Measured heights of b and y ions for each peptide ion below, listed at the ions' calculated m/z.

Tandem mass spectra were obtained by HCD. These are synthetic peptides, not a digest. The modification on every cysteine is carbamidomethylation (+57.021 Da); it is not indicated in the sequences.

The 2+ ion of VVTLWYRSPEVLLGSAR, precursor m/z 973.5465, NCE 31
175.119 76 y1
199.144 19 b2
246.156 14 y2
300.192 81 b3
390.210 12 y4
413.276 12 b4
503.294 12 y5
599.355 19 b5
616.378 14 y6
674.373 14 y12(2+)
715.446 68 y7
918.520 51 b7
941.541 100 y9
1005.552 16 b8
1028.573 87 y10
1231.647 43 b10
1330.715 81 b11
1556.884 13 b13

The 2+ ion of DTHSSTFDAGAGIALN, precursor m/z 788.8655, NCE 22
133.061 26 y1
217.082 4 b2
246.145 31 y2
317.182 28 y3
487.287 5 y5
510.207 3 b10(2+)
545.725 4 b11(2+)
558.325 3 y6
574.236 21 b12(2+)
615.346 12 y7
630.778 51 b13(2+)
666.297 100 b14(2+)
686.383 3 y8
722.839 41 b15(2+)
731.352 6 y15(2+)
776.321 6 b7
891.348 4 b8
962.385 14 b9
1019.406 4 b10
1090.444 15 b11
1147.465 26 b12
1260.549 33 b13
1331.586 31 b14
1444.670 3 b15

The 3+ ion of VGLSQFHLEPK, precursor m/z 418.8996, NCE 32
147.113 25 y1
157.097 13 b2
187.108 3 y3(2+)
244.166 100 y2
373.208 8 y3
449.743 5 y7(2+)
486.292 13 y4
493.259 40 y8(2+)
549.801 9 y9(2+)
578.311 16 y10(2+)
623.351 27 y5
770.420 33 y6
898.478 12 y7
985.510 30 y8

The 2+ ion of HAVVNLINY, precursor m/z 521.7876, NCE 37
182.081 31 y1
204.124 1 b4(2+)
209.103 50 b2
261.145 4 b5(2+)
296.124 26 y2
308.172 42 b3
317.687 1 b6(2+)
407.240 30 b4
409.208 1 y3
431.251 1 b8(2+)
521.283 100 b5
522.292 19 y4
634.367 85 b6
747.451 6 b7
861.494 1 b8

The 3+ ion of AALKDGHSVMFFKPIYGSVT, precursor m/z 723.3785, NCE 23
110.071 6 imm(H)
120.066 27 y1
143.081 3 b2
219.134 28 y2
256.166 6 b3
306.166 3 y3
347.188 6 b7(2+)
390.704 25 b8(2+)
440.238 26 b9(2+)
499.287 6 b5
505.758 27 b10(2+)
526.251 6 y5
579.292 19 b11(2+)
639.335 5 y6
645.334 23 y11(2+)
652.826 17 b12(2+)
693.368 11 b7
716.874 12 b13(2+)
736.388 12 y7
780.400 7 b8
821.942 18 b15(2+)
864.483 8 y8
879.468 14 b9
903.474 18 b16(2+)
931.985 17 b17(2+)
975.501 100 b18(2+)
1010.509 12 b10
1011.551 20 y9
1025.035 37 b19(2+)
1157.577 6 b11
1158.619 15 y10
1289.660 16 y11
1304.646 11 b12

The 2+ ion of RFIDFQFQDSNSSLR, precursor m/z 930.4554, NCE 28
175.119 18 y1
417.261 4 b3
532.288 100 b4
663.342 72 y6
679.356 7 b5
778.369 3 y7
807.415 9 b6
954.483 4 b7
1053.496 5 y9
1082.542 5 b8
1181.555 5 y10
1197.569 52 b9
1328.623 67 y11
1398.644 3 b11
1443.650 4 y12
1703.802 5 y14

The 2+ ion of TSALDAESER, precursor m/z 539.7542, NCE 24
175.119 22 y1
189.087 45 b2
260.124 38 b3
373.208 19 b4
391.194 12 y3
445.714 10 y8(2+)
488.235 11 b5
489.230 9 y9(2+)
520.236 19 y4
591.273 29 y5
706.300 100 y6
819.384 39 y7
890.421 54 y8

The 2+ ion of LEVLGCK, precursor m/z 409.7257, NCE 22
147.113 4 y1
243.134 73 b2
288.662 3 y5(2+)
307.143 1 y2
342.202 16 b3
353.184 1 y6(2+)
364.165 22 y3
455.286 2 b4
477.249 33 y4
576.317 100 y5
705.360 25 y6

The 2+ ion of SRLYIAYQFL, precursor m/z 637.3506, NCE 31
132.102 12 y1
279.170 33 y2
520.288 9 b4
571.803 8 b9(2+)
633.372 19 b5
704.409 78 b6
867.472 40 b7
995.531 100 b8
1142.599 7 b9

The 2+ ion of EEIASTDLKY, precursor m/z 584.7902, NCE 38
182.081 14 y1
259.092 100 b2
310.176 85 y2
372.177 12 b3
423.260 30 y3
443.214 8 b4
538.287 11 y4
639.335 12 y5
726.367 32 y6
797.404 40 y7
910.488 13 y8

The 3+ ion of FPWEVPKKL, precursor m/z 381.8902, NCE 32
132.102 7 y1
243.176 23 y4(2+)
245.128 8 b2
260.197 62 y2
292.710 2 y5(2+)
388.292 19 y3
431.208 6 b3
450.271 16 y7(2+)
485.345 100 y4
498.797 17 y8(2+)
560.250 12 b4
584.413 24 y5
713.456 21 y6
899.535 20 y7

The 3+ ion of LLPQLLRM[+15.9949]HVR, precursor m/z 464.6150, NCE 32
175.119 9 y1
227.175 9 b2
274.187 1 y2
357.695 1 y5(2+)
411.246 1 y3
414.237 2 y6(2+)
452.287 1 b4
470.779 14 y7(2+)
534.808 18 y8(2+)
583.335 100 y9(2+)
639.877 3 y10(2+)